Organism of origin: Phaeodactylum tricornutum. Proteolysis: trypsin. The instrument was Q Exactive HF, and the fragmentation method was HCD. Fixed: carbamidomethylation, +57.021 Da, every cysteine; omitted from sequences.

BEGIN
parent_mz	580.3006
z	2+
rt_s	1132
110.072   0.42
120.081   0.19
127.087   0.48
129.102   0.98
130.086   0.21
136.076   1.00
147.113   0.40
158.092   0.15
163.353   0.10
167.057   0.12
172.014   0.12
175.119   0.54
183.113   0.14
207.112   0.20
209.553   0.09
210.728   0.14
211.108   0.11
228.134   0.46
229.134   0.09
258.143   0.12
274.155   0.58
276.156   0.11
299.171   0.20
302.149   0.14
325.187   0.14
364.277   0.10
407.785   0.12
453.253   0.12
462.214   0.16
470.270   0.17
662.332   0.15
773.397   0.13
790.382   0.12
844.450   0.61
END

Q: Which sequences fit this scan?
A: INAAQSLGEEK - confident

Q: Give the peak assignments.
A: 147.113 [y1 +K], 276.156 [y2 +E], 462.214 [y4 +GE], 662.332 [y6 +SL], 790.382 [y7 +Q], 228.134 [b2 +IN], 299.171 [b3 +A], 129.102 [y1-18], 130.086 [y1-17], 258.143 [y2-18], 211.108 [b2-17]